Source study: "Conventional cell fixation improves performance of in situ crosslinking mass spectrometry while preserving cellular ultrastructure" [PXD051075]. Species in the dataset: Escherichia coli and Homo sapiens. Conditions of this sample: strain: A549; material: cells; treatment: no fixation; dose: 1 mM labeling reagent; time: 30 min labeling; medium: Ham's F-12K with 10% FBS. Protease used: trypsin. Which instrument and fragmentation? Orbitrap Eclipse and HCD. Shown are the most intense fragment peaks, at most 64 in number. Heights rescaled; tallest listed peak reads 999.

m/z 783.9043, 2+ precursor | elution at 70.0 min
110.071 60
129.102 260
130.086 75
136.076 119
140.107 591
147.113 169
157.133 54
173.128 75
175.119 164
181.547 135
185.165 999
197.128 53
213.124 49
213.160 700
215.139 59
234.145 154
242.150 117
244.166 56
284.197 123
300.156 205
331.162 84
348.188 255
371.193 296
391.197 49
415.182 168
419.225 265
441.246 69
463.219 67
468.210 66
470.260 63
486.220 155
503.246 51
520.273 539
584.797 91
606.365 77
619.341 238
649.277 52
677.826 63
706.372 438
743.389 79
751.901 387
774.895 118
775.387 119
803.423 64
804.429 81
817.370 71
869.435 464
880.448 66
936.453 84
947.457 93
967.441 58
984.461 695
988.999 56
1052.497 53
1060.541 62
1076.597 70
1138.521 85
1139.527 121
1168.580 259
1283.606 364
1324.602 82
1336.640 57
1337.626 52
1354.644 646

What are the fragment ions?
185.17: a2; 213.16: b2; 984.46: y9; 1354.64: y12; 520.27: y5; 869.44: y8; 706.37: y7; 1283.61: y11; 371.19: internal ADK[Propionyl]; 419.23: y4; 129.10: y1-18; 1168.58: y10; 348.19: y3; 619.34: y6; 300.16: internal DK[Propionyl]; 147.11: y1; 415.18: internal DK[Propionyl]D; 486.22: internal ADK[Propionyl]D; 234.15: y2; 284.20: b3; 775.39: p-17^2; 136.08: immonium Y; 774.90: p-18^2; 584.80: y10^2; 331.16: y3-17; 130.09: y1-17; 463.22: internal K[Propionyl]DY; 470.26: internal VADK[Propionyl]; 677.83: y12^2; 967.44: y9-17; 1336.64: y12-18; 1337.63: y12-17; 503.25: y5-17

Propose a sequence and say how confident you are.
IVADK[Propionyl]DYSVTANSK (confidence 90%)

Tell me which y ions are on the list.
y1, y2, y3, y4, y5, y6, y7, y8, y9, y10, y11 and y12.

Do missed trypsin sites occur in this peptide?
No site was missed.

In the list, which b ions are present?
b2 and b3.

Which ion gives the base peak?
Ion: a2. m/z: 185.165. Corresponds to the first 2 residues (IV), charge 1+, minus CO.